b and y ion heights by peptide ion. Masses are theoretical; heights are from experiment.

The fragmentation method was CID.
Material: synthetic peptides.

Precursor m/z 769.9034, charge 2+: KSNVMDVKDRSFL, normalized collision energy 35
330.1772(0.02)(b3) 366.2024(0.01)(y3) 429.2456(0.07)(b4) 432.7505(0.01)(y7++)
509.2553(0.02)(b9++) 522.3035(0.58)(y4) 555.7842(0.03)(y9++) 560.2861(0.09)(b5)
587.3058(0.14)(b10++) 605.3184(0.08)(y10++) 630.8219(0.15)(b11++) 637.3304(0.39)(y5)
662.3399(0.25)(y11++) 675.3130(0.55)(b6) 704.3561(1.00)(b12++) 705.8559(0.79)(y12++)
765.4254(0.04)(y6) 774.3815(0.07)(b7) 864.4938(0.84)(y7) 902.4764(0.13)(b8)
979.5208(0.56)(y8) 1017.5034(0.24)(b9) 1110.5612(0.70)(y9) 1209.6296(0.14)(y10)
1260.6365(0.01)(b11) 1323.6726(0.10)(y11) 1410.7046(0.16)(y12)

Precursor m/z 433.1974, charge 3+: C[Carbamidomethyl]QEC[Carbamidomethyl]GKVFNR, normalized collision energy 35
175.1190(0.06)(y1) 218.6188(0.03)(y3++) 268.1530(0.08)(y4++) 289.1619(0.26)(y2)
332.2005(0.05)(y5++) 360.7112(0.26)(y6++) 382.1467(0.05)(b6++) 418.1391(0.22)(b3)
436.2303(0.09)(y3) 440.7265(0.35)(y7++) 505.2478(1.00)(y8++) 535.2987(0.38)(y4)
562.2366(0.11)(b9++) 569.2771(0.17)(y9++) 578.1697(0.03)(b4) 635.1912(0.05)(b5)
663.3937(0.02)(y5) 720.4152(0.02)(y6) 763.2862(0.04)(b6)

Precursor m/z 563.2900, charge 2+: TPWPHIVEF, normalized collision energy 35
166.0863(0.12)(y1) 199.1077(0.02)(b2) 295.1288(0.05)(y2) 366.6950(0.04)(b6++)
371.2001(0.01)(y6++) 385.1870(0.03)(b3) 394.1973(0.03)(y3) 416.2292(0.26)(b7++)
464.2398(0.09)(y7++) 480.7505(1.00)(b8++) 507.2813(0.03)(y4) 512.7662(0.07)(y8++)
619.2987(0.04)(b5) 644.3402(0.01)(y5) 732.3828(0.10)(b6) 741.3930(0.05)(y6)
831.4512(0.24)(b7) 927.4723(0.04)(y7) 960.4938(0.23)(b8)

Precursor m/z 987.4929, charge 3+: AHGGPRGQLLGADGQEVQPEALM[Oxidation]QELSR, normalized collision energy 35
375.2350(0.02)(y3) 494.2778(0.01)(b10++) 504.2776(0.03)(y4) 522.7885(0.01)(b11++)
558.3071(0.02)(b12++) 595.2977(0.09)(y10++) 615.8206(0.07)(b13++) 632.3362(0.05)(y5)
633.3216(0.02)(b7) 659.3270(0.02)(y11++) 708.8612(0.10)(y12++) 761.3801(0.02)(b8)
772.8818(0.30)(b16++) 773.3825(0.05)(y13++) 779.3716(0.07)(y6) 822.4161(0.41)(b17++)
837.4118(0.02)(y14++) 865.9225(0.07)(y15++) 874.4642(0.05)(b9) 886.4454(1.00)(b18++)
892.4557(0.07)(y7) 923.4360(0.09)(y16++) 934.9717(0.06)(b19++) 958.9545(0.05)(y17++)
963.4928(0.10)(y8) 999.4930(0.06)(b20++) 1035.0116(0.02)(b21++) 1044.5697(0.03)(b11)
1091.5536(0.07)(b22++) 1092.5354(0.07)(y9) 1115.6068(0.04)(b12) 1165.0713(0.05)(b23++)
1189.5881(0.65)(y10) 1193.0894(0.01)(y22++) 1229.1006(0.04)(b24++) 1230.6338(0.10)(b13)
1271.1399(0.02)(y23++) 1287.6553(0.03)(b14) 1293.6219(0.05)(b25++) 1317.6467(0.16)(y11)
1319.6663(0.05)(y24++) 1350.1639(0.07)(b26++) 1376.6877(0.13)(y26++) 1393.6799(0.05)(b27++)
1415.7139(0.02)(b15) 1416.7151(0.06)(y12) 1544.7565(0.02)(b16) 1545.7577(0.03)(y13)
1643.8248(0.03)(b17) 1730.8378(0.02)(y15) 1771.8834(0.04)(b18)

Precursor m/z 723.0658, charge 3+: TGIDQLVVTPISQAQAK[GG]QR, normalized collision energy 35
272.1605(0.03)(b3) 303.1775(0.05)(y2) 372.7092(0.01)(y5++) 387.1874(0.09)(b4)
408.2278(0.03)(y6++) 472.2570(0.01)(y7++) 515.2460(0.12)(b5) 515.7731(0.02)(y8++)
545.3154(0.10)(y3) 572.3151(0.02)(y9++) 616.3525(0.17)(y4) 620.8415(0.85)(y10++)
628.3301(0.17)(b6) 671.3653(0.67)(y11++) 727.3985(0.03)(b7) 744.4111(0.15)(y5)
770.4337(1.00)(y13++) 815.4482(0.11)(y6) 826.4669(0.42)(b8) 826.9758(0.29)(y14++)
891.0051(0.25)(y15++) 927.5146(0.08)(b9) 933.0100(0.02)(b17++) 943.5068(0.13)(y7)
948.5185(0.32)(y16++) 997.0393(0.03)(b18++) 1005.0605(0.08)(y17++) 1030.5388(0.08)(y8)
1033.5713(0.02)(y18++) 1137.6514(0.04)(b11) 1143.6229(0.01)(y9) 1224.6835(0.01)(b12)
1240.6757(0.05)(y10) 1341.7234(0.02)(y11)

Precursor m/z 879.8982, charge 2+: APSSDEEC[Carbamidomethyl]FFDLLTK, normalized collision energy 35
248.1605(0.02)(y2) 256.1292(0.01)(b3) 343.1612(0.03)(b4) 361.2445(0.15)(y3)
458.1881(0.14)(b5) 474.3286(0.36)(y4) 587.2308(0.11)(b6) 589.3555(0.32)(y5)
651.3077(0.01)(y10++) 708.8212(0.01)(y11++) 716.2733(0.20)(b7) 736.4240(0.62)(y6)
752.3372(0.03)(y12++) 795.8533(0.10)(y13++) 844.3796(1.00)(y14++) 883.4924(0.10)(y7)
1023.3724(0.18)(b9) 1043.5231(0.80)(y8) 1170.4408(0.14)(b10) 1172.5657(0.52)(y9)
1285.4678(0.52)(b11) 1301.6083(0.48)(y10) 1398.5519(0.19)(b12) 1416.6351(0.24)(y11)
1503.6672(0.30)(y12) 1511.6359(0.20)(b13) 1590.6992(0.36)(y13) 1612.6836(0.06)(b14)